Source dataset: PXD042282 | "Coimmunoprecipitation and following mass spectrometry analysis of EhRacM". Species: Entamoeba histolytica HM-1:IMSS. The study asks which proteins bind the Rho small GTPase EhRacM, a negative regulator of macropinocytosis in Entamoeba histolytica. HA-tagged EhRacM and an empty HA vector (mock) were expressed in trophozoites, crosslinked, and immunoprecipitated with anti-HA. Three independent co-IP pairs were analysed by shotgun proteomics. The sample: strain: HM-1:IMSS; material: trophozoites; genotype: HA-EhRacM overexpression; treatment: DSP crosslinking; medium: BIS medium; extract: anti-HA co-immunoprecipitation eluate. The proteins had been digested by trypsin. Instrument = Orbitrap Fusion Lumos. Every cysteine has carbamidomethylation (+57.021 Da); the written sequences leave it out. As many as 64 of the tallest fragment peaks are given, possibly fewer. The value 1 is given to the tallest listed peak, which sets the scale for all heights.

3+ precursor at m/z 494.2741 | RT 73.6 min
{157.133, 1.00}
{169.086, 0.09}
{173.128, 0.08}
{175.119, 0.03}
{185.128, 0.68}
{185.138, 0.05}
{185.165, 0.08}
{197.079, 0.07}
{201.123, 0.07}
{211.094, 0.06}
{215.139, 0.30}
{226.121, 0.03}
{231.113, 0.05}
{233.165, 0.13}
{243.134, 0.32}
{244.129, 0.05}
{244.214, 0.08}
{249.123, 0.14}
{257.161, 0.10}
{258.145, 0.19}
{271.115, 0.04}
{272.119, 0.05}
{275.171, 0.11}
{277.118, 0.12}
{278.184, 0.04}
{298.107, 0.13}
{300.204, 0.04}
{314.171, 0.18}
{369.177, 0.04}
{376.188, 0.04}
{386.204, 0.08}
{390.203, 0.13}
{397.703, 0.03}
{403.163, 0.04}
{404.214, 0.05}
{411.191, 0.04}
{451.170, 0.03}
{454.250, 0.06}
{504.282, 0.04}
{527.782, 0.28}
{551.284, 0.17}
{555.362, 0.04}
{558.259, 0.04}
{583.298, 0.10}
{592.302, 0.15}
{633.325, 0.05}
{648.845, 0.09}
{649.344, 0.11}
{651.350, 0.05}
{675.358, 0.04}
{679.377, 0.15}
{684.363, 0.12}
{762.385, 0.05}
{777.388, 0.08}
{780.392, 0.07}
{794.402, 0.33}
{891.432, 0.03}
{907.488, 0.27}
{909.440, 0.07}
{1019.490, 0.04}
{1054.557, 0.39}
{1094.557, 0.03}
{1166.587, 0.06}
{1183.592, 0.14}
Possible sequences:
  LALEFLDKFEQK (prob. 99%)
Chemical formula: C70H109N15O20 | Error: +2.1 ppm | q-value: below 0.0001 | Taxon: Entamoeba histolytica | Neutral mass: 1479.800 Da
Labelled peaks: a2+ at 157.133 | b2+ at 185.128 | internal-LE-CO at 215.139 | internal-LE at 243.134 | internal-DK at 244.129 | internal-EF-CO at 249.123 | y2-H2O+ at 257.161 | y2-NH3+ at 258.145 | y2+ at 275.171 | internal-EF at 277.118 | internal-ALE at 314.171 | internal-FLD at 376.188 | y3-H2O+ at 386.204 | internal-LEF at 390.203 | y6++ at 397.703 | y3+ at 404.214 | y7++ at 454.250 | internal-FLDK at 504.282 | y8++ at 527.782 | y4+ at 551.284 | y9-H2O++ at 583.298 | y9++ at 592.302 | y10++ at 648.845 | y10++ isotope at 649.344 | y11-H2O++ at 675.358 | y5+ at 679.377 | y11++ at 684.363 | y6+ at 794.402 | y7+ at 907.488 | y8+ at 1054.557 | y9+ at 1183.592